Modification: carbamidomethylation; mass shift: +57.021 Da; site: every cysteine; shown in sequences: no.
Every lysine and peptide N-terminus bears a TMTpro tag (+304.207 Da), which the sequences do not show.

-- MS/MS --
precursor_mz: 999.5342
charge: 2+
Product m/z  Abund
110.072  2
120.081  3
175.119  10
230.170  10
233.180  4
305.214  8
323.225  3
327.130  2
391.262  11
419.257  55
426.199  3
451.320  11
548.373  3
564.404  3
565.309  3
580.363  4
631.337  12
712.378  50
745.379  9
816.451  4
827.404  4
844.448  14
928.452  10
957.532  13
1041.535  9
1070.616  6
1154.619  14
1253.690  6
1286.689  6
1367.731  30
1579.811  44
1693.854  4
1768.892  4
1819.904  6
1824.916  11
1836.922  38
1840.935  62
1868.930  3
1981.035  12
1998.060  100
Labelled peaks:
prec	1998.060
b1	419.257
y6	712.378
y14	1579.811
y12	1367.731
y10	1154.619
b5	844.448
b6	957.532
b3	631.337
a1	391.262
y1	175.119
y8	928.452
y9	1041.535
b4	745.379
whole tag	305.214
b9	1286.689
b7	1070.616
y11	1253.690
a5	816.451
y7	827.404
F immonium	120.081
y5	565.309
int(PDNV)	426.199
int(PDN)	327.130
Assignment: NPDNVLITDFFGSVR [99%]
Molecular formula: C84[13C]7H141N21[15N]2O27 | Mass error: -0.2 ppm | Share of listed intensity explained: 70% | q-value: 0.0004 | Protein's organism: Python bivittatus | Observed mass: 1997.054 Da

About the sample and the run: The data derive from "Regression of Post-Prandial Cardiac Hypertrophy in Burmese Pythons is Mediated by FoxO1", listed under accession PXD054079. The biological source of the sample is Python bivittatus. Conditions of this sample: material: heart ventricle tissue; mixed: pooled feeding timepoints (TMT multiplex). Proteins were subjected to digestion with trypsin. Instrument = Q Exactive HF-X. Multiply charged fragments may be listed at their singly charged m/z, since the data were charge-deconvoluted.